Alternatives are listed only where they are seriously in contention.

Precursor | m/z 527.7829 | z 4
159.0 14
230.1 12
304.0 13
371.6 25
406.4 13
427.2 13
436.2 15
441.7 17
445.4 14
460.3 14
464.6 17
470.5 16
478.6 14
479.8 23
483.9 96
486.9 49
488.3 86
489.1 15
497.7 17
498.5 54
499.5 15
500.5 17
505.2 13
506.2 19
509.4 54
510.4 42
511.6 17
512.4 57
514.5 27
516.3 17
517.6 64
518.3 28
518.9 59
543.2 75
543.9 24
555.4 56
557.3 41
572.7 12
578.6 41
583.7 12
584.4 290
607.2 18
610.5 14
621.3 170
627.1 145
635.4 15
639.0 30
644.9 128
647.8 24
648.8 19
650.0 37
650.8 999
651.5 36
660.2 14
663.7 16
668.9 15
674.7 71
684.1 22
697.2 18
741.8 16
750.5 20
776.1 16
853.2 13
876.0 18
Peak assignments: y18+++ = 650.8 | y16+++ = 584.4 | y17+++ = 627.1 | y18-H2O+++ = 644.9 | y10++ = 543.2 | y15+++ = 555.4 | y9++ = 486.9 | y5 = 557.3 | b13++ = 684.1
Ranking: {"SAAQSLSHQILTEGKPAVDR": "high"}
Formula: C89H150N28O31; Error: +0.1 ppm; Share of listed intensity explained: 53%; Source protein: Oligopeptidase F (NWMN_0870, A0A0H3KBV6); Position in protein: 532-551; Organism: Staphylococcus aureus; Observed mass: 2107.102 Da

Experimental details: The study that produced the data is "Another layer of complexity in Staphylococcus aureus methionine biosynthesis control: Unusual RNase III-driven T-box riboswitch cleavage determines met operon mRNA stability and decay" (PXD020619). Sample: Staphylococcus aureus subsp. aureus str. Newman. The proteins had been digested by trypsin. The data were collected using CID fragmentation. Fragment masses are of low resolution, good to about 0.5 m/z.